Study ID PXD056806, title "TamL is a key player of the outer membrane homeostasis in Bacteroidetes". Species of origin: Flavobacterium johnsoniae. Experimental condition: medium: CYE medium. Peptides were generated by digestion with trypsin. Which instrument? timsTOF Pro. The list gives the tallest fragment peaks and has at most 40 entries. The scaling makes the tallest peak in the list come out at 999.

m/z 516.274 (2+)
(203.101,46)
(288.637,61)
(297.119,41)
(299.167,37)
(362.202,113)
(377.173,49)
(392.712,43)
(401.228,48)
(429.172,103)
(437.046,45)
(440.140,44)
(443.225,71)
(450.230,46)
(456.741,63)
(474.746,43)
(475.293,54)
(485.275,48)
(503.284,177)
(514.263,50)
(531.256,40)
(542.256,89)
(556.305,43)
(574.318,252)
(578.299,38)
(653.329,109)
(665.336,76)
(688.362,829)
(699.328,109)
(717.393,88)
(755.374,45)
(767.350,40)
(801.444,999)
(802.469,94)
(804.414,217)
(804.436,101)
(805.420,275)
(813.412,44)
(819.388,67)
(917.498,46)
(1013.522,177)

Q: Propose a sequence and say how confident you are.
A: TEINAENLK
Estimated confidence: 0.99
Close rivals: none in contention

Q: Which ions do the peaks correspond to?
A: 203.101 [a2] | 392.712 [y7-NH3^2] | 401.228 [y7^2] | 429.172 [internal-NAEN] | 456.741 [y8-H2O^2] | 485.275 [y4-H2O] | 503.284 [y4] | 556.305 [y5-H2O] | 574.318 [y5] | 688.362 [y6] | 801.444 [y7]